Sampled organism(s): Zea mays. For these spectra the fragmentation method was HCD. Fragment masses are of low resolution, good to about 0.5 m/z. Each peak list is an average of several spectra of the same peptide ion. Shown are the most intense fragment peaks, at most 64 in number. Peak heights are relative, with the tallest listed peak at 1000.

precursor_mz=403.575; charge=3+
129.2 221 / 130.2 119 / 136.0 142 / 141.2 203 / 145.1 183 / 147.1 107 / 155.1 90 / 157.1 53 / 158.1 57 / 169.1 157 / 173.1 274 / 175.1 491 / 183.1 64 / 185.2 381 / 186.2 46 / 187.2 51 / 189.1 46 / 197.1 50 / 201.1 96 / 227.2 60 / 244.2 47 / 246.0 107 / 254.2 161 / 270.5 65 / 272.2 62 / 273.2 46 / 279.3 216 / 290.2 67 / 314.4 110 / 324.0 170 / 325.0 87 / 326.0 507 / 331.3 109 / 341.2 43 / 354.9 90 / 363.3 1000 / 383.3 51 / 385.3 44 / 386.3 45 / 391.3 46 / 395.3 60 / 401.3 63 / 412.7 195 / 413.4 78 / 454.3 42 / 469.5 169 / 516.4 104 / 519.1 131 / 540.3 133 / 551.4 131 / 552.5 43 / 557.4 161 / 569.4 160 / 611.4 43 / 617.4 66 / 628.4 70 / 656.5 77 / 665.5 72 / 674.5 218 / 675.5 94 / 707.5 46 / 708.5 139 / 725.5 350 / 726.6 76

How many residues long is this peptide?
11 amino acid residues.

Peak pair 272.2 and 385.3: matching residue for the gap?
The gap amounts to 113.1; the matching residue is leucine or isoleucine (L/I) at residue mass 113.1.

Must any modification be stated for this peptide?
No modification to report.

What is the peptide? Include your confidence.
ATVLVPAPERR (prob. 0.99)

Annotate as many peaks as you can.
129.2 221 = n/a / 130.2 119 = n/a / 136.0 142 = n/a / 141.2 203 = n/a / 145.1 183 = a2 / 147.1 107 = n/a / 155.1 90 = b2-18 / 157.1 53 = n/a / 158.1 57 = n/a / 169.1 157 = n/a / 173.1 274 = b2 / 175.1 491 = y1 / 183.1 64 = n/a / 185.2 381 = n/a / 186.2 46 = n/a / 187.2 51 = n/a / 189.1 46 = n/a / 197.1 50 = n/a / 201.1 96 = n/a / 227.2 60 = n/a / 244.2 47 = a3 / 246.0 107 = n/a / 254.2 161 = b3-18 / 270.5 65 = n/a / 272.2 62 = b3 / 273.2 46 = n/a / 279.3 216 = y4^2 / 290.2 67 = n/a / 314.4 110 = n/a / 324.0 170 = n/a / 325.0 87 = n/a / 326.0 507 = n/a / 331.3 109 = y2 / 341.2 43 = n/a / 354.9 90 = n/a / 363.3 1000 = y6^2 / 383.3 51 = n/a / 385.3 44 = b4 / 386.3 45 = n/a / 391.3 46 = n/a / 395.3 60 = n/a / 401.3 63 = n/a / 412.7 195 = y7^2 / 413.4 78 = n/a / 454.3 42 = n/a / 469.5 169 = y8^2 / 516.4 104 = n/a / 519.1 131 = y9^2 / 540.3 133 = y4-17 / 551.4 131 = n/a / 552.5 43 = n/a / 557.4 161 = y4 / 569.4 160 = y10^2 / 611.4 43 = n/a / 617.4 66 = n/a / 628.4 70 = y5 / 656.5 77 = n/a / 665.5 72 = n/a / 674.5 218 = n/a / 675.5 94 = n/a / 707.5 46 = n/a / 708.5 139 = n/a / 725.5 350 = y6 / 726.6 76 = y6 iso1

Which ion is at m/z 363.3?
The peak at m/z 363.3 is the ion y6^2, which here means the last 6 residues (PAPERR), charge 2+.

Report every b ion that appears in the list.
b2, b3 and b4.